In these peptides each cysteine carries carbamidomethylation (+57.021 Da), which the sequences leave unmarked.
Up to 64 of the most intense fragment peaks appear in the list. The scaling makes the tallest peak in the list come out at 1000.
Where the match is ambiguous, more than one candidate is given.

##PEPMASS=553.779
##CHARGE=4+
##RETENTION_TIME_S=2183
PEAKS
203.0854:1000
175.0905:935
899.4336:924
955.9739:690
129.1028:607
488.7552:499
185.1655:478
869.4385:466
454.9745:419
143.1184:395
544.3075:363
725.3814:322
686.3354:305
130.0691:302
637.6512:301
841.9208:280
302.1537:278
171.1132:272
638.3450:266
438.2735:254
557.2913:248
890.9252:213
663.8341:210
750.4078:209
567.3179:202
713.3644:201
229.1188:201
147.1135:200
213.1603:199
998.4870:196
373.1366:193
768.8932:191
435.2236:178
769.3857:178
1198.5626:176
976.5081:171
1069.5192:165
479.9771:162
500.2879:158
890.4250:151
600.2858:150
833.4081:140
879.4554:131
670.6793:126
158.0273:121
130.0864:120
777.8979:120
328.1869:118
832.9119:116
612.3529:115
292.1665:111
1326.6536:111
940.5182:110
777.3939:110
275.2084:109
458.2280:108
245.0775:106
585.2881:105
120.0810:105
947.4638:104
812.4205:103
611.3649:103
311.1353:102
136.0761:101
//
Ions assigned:
147.1135 → y1 +K
275.2084 → y2 +K
438.2735 → y3 +Y
567.3179 → y4 +E
638.3450 → y5 +A
725.3814 → y6 +S
812.4205 → y7 +S
869.4385 → y8 +G
435.2236 → y8(2+)
998.4870 → y9 +E
1069.5192 → y10 +A
1198.5626 → y11 +E
1326.6536 → y12 +K
663.8341 → y12(2+)
713.3644 → y13(2+) +V
777.3939 → y14(2+) +Q
841.9208 → y15(2+) +E
899.4336 → y16(2+) +N(deam)
955.9739 → y17(2+) +L
637.6512 → y17(3+)
670.6793 → y18(3+) +V
203.0854 → b2 +MA
302.1537 → b3 +V
129.1028 → y1-H2O
130.0864 → y1-NH3
768.8932 → y14-NH3(2+)
832.9119 → y15-H2O(2+)
833.4081 → y15-NH3(2+)
890.4250 → y16-H2O(2+)
890.9252 → y16-NH3(2+)
947.4638 → y17-NH3(2+)
175.0905 → a2
143.1184 → internal AV-CO
171.1132 → internal AV
185.1655 → internal VL-CO
213.1603 → internal VL
229.1188 → internal LN(deam)
245.0775 → internal N(deam)E
292.1665 → internal YK
328.1869 → internal VLN(deam)
373.1366 → internal N(deam)EQ
458.2280 → internal KEAE
136.0761 → immonium Y
777.8979 → y14(2+) M+1
Leading candidate: MAVLN(deam)EQVKEAEGSSAEYKK (95%)
Mods: deamidation on N5 | Explained intensity: 74% | Bond coverage: 18 of 19 | Organism: Homo sapiens | Observed mass: 2211.087 Da | Residues whose order the peaks leave open: M1-A2

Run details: Biological source: Homo sapiens. Proteins were cut into peptides with trypsin. Peptides were fragmented with HCD.